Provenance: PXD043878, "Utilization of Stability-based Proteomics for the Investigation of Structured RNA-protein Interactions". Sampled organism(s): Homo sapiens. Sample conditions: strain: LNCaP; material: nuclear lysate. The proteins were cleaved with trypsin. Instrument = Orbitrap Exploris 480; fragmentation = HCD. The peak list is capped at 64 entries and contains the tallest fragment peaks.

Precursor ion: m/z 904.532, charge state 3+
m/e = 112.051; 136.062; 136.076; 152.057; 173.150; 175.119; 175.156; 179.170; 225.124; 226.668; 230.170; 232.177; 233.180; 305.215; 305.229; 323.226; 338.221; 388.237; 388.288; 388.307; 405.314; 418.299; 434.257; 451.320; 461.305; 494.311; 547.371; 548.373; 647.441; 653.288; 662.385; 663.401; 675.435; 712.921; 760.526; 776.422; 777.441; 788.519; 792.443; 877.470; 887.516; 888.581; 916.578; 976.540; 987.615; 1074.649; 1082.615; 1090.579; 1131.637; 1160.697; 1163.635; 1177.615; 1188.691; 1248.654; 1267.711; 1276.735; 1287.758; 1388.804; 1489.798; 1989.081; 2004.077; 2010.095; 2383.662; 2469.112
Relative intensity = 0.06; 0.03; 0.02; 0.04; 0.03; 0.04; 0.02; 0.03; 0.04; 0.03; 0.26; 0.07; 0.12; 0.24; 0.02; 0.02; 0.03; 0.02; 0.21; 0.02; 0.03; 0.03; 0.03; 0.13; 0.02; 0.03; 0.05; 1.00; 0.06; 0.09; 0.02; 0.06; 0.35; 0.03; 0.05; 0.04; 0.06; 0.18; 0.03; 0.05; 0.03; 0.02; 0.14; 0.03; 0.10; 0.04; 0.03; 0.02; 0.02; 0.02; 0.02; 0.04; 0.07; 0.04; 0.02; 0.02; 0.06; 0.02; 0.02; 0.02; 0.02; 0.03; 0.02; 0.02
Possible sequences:
1. (+42.01)-SLK(+304.21)LQASNVTNK(+304.21)NDPK(+304.21)	99%
Mods: acetylation on the N-terminus, a TMTpro tag on K3, a TMTpro tag on K12 and a TMTpro tag on K16; Elemental formula: C100[13C]21H206N26[15N]6O36; Protein match: RNA-binding protein Raly (RALY, Q9UKM9); Organism: Homo sapiens; Order taken from the database: S1-K3, N11-K12
Peaks accounted for:
548.373 y2
675.435 b3
305.215 intact tag
788.519 b4
916.578 b5
451.320 y1
987.615 b6
1188.691 b8
663.401 y3
1287.758 b9
647.441 a3
777.441 y4
760.526 a4
776.422 int NK(+304.21)ND
225.124 b2-H2O
1074.649 b7
338.221 b3²⁺
1082.615 b14²⁺
712.921 y7²⁺
494.311 b6²⁺
1160.697 a8
888.581 a5
1388.804 b10